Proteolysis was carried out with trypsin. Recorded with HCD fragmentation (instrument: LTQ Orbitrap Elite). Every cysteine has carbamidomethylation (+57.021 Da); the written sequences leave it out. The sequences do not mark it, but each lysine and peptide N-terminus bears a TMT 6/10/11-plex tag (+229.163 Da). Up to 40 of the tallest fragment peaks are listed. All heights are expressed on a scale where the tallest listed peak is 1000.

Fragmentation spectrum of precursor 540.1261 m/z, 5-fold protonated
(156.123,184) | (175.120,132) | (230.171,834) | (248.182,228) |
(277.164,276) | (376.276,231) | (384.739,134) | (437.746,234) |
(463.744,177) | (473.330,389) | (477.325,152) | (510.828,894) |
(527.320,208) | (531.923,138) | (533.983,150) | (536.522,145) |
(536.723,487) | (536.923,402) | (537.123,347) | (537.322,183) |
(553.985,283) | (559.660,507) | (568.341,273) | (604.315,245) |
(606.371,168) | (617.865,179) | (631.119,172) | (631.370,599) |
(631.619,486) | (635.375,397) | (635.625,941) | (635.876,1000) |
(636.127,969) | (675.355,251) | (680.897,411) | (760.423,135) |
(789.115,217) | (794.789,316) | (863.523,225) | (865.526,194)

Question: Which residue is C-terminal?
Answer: Residue: lysine (K).

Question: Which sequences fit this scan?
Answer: RRPENPKPQDGKETK
Reliability: very strong

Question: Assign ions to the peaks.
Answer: y5++ 510.83 | whole tag 230.17 | b10+++ 559.66 | parent-NH3^5 536.72 | y8++ 680.90 | parent-NH3^5 isotope 536.92 | parent-NH3^5 2nd isotope 537.12 | y6++ 568.34 | y1 376.28 | parent-NH3^5 3rd isotope 537.32 | y3 606.37 | y2 477.33 | parent-H2O^5 536.52 | b4++ 384.74